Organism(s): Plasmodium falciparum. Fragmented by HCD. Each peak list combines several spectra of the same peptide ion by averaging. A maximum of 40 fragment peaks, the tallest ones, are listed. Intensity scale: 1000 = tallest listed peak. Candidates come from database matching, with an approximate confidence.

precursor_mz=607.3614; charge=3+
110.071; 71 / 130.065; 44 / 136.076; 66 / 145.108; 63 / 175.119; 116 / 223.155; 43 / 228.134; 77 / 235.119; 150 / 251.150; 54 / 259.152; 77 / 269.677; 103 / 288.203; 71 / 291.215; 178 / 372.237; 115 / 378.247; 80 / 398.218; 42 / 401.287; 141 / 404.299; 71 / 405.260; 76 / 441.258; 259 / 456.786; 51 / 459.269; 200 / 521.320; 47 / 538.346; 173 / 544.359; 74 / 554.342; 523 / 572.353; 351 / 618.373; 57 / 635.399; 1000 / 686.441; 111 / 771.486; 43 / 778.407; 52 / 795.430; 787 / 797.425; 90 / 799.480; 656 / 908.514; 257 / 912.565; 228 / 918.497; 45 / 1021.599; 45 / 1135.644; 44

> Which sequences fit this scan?
(itraq4)-NLSILNLIC(cam)PHIIR (confidence 99%)

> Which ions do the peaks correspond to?
immonium H (110.071); intact tag (145.108); y1 (175.119); int(HI-CO) (223.155); int(LN) (228.134); int(PH) (235.119); int(HI) (251.150); b1 (259.152); y4++ (269.677); y2 (288.203); b2 (372.237); y6++ (398.218); y3 (401.287); b3-H2O (441.258); b3 (459.269); y4-NH3 (521.320); y4 (538.346); a4 (544.359); b4-H2O (554.342); b4 (572.353); y5-NH3 (618.373); y5 (635.399); a6 (771.486); y6-NH3 (778.407); y6 (795.430); b6 (799.480); y7 (908.514); b7 (912.565); y8 (1021.599); y9 (1135.644)

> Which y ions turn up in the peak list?
y1, y2, y3, y4, y5, y6, y7, y8 and y9.

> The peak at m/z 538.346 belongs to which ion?
For m/z 538.346, the assignment is y4: the last 4 residues (HIIR), charge 1+.

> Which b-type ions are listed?
b1, b2, b3, b4, b6 and b7.